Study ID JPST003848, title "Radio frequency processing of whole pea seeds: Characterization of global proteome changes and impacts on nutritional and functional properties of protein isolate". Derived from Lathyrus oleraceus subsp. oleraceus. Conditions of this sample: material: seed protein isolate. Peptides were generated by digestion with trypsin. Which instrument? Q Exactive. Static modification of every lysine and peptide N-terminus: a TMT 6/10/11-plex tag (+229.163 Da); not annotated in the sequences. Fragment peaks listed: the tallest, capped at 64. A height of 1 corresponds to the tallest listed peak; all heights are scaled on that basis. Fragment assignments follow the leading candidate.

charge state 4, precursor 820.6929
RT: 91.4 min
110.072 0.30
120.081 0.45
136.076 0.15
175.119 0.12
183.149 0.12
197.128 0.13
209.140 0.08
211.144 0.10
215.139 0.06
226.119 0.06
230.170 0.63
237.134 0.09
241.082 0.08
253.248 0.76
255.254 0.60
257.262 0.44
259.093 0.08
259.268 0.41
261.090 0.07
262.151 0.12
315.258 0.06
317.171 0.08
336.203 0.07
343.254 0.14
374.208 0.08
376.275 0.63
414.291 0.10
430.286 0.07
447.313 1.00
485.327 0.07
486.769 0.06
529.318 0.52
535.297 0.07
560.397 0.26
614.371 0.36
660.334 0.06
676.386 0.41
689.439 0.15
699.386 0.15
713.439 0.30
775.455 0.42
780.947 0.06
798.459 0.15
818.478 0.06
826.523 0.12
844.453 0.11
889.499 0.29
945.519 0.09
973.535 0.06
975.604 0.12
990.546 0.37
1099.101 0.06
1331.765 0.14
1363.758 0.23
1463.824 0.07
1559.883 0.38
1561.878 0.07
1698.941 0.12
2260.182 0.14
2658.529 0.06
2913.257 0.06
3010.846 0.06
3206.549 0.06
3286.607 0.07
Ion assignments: imm. H = 110.072; imm. F = 120.081; imm. Y = 136.076; int PL-CO = 183.149; int VH-CO = 209.140; int PL = 211.144; intact tag = 230.170; int VH = 237.134; int EE-H2O = 241.082; int EE = 259.093; a1 = 315.258; int VVH = 336.203; b1 = 343.254; int PLY = 374.208; y1 = 376.275; b2 = 414.291; y2-NH3 = 430.286; y2 = 447.313; b3 = 529.318; y3 = 560.397; b4 = 676.386; y4 = 689.439; b5 = 775.455; y5 = 818.478; b6 = 889.499; b7 = 990.546; b12 = 1561.878; b13 = 1698.941
Assignment: LADFVNTPLYVVHVMSIDAM(+15.99)EEIAK (55%); else LADFVNTPLYVVHVM(+15.99)SIDAMEEIAK (45%)
Precursor neutral mass: 3278.742 Da